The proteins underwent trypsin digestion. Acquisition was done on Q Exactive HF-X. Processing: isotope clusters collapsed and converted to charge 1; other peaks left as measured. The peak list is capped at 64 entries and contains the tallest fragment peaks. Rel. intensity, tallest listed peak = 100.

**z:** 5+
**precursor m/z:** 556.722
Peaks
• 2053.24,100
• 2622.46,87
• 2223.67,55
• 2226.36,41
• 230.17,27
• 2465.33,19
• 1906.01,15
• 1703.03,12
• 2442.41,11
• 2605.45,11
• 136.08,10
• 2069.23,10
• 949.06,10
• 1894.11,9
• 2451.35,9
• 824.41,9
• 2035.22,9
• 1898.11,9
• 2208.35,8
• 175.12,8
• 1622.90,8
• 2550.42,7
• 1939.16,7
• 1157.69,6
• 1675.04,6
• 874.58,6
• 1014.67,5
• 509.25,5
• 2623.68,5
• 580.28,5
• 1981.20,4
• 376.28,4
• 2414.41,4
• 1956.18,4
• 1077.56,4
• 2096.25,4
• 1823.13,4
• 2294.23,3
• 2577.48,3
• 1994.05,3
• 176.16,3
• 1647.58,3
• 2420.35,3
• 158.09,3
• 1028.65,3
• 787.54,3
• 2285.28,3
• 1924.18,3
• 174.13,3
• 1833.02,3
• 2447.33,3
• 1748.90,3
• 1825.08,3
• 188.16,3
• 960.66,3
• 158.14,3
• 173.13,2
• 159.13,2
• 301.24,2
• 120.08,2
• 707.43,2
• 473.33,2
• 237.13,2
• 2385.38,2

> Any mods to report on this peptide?
The answer is yes: a TMT 6/10/11-plex tag on the N-terminus, a TMT 6/10/11-plex tag on K3 and a TMT 6/10/11-plex tag on K10.

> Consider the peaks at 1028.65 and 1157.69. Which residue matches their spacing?
Here the gap is 129.04, a match for glutamate (E) with its residue mass of 129.04.

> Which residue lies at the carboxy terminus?
Residue: arginine (R).

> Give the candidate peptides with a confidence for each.
* [+229.1629]-VTK[+229.1629]SPGETSK[+229.1629]PRPFAGGGYR (prob. 0.99)

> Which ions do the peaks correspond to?
m/z 120.08: immonium F
m/z 136.08: immonium Y
m/z 158.09: y1-NH3
m/z 175.12: y1
m/z 230.17: tag ion
m/z 301.24: a1
m/z 509.25: y5
m/z 580.28: y6
m/z 787.54: b3
m/z 824.41: y8
m/z 874.58: b4
m/z 1028.65: b6
m/z 1077.56: y10
m/z 1157.69: b7
m/z 1622.90: y13
m/z 1675.04: a10
m/z 1703.03: b10
m/z 1906.01: y16
m/z 1939.16: b12-NH3
m/z 1956.18: b12
m/z 2035.22: b13-H2O
m/z 2053.24: b13
m/z 2385.38: b17
m/z 2414.41: a18
m/z 2442.41: b18
m/z 2451.35: y19

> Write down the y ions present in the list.
y1, y5, y6, y8, y10, y13, y16 and y19.

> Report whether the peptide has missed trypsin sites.
1, namely after K3.